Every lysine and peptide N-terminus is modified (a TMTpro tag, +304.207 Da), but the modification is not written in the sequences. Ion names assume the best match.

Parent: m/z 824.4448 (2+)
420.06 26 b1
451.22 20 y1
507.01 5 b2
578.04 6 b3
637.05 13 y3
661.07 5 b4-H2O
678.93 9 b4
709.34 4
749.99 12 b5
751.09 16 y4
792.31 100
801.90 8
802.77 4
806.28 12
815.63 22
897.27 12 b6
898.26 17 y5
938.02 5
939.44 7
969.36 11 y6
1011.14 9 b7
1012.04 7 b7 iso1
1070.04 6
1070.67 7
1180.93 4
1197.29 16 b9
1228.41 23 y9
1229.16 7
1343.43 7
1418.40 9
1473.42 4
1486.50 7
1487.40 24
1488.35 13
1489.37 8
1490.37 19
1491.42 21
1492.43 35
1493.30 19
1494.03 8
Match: DSATAFNGEK
How sure: 0.99
Molecular formula: C59[13C]14H116N14[15N]4O24; Calculated mass: 1646.8761 Da; Explained intensity: 37%; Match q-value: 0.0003; Neutral mass: 1646.875 Da; Order not shown by the fragments: G8-E9

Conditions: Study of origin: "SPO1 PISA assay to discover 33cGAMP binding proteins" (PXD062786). Source species: Bacillus phage SPO1. Experimental condition: material: phage-infected cell lysate; extract: soluble protein after heat treatment (PISA); multiplexed conditions: buffer control, 3′3′-cGAMP 200 µM, 3′3′-cGG 200 µM; heat gradient 48–58 °C. The digestion used trypsin. The instrument in this experiment was Orbitrap Eclipse; ions were fragmented by CID. MS2 resolution: low (0.5 m/z tolerance).